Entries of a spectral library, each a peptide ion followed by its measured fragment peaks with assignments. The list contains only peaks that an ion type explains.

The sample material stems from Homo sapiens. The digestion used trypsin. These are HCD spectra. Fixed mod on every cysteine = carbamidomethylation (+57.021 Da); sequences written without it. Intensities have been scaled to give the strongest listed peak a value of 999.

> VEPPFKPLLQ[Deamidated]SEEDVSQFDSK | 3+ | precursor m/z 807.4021
120.081 80 immonium F
129.102 261 y1-H2O
130.087 46 y1-NH3
147.113 92 y1
183.149 62 int(PL-CO)
187.108 63 int(VS)
189.088 88 int(Q[Deamidated]S-CO)
199.072 65 int(Q[Deamidated]S-H2O)
201.123 705 a2
211.144 86 int(PL)
216.098 129 int(SQ)
216.133 74 y2-H2O
217.082 136 int(Q[Deamidated]S)
217.134 118 int(PF-CO)
229.118 511 b2
234.145 486 y2
243.135 73 int(LQ[Deamidated])
245.129 104 int(PF)
276.171 57 int(FK)
324.228 50 int(PLL)
342.180 100 int(PPF)
346.125 75 int(Q[Deamidated]SE)
349.171 257 y3
373.224 128 int(PFK)
453.272 70 int(PLLQ[Deamidated])
470.276 479 int(PPFK)
478.194 54 int(SQFD)
496.238 360 y4
583.359 53 int(PFKPL)
607.277 91 y5-NH3
624.299 183 y5
680.411 94 int(PPFKPL)
694.313 43 y6-NH3
696.443 48 int(PFKPLL)
711.330 999 y6
731.365 468 y19^3
731.698 748 y19^3 M+1
810.396 330 y7
861.912 45 y15^2
925.425 512 y8
1036.463 52 y9-H2O
1048.023 160 y18^2
1054.468 381 y9
1087.541 69 y19-H2O^2
1096.545 527 y19^2
1097.045 883 y19^2 M+1
1183.504 105 y10
1270.541 263 y11
1722.796 97 y15
Confidence: 0.99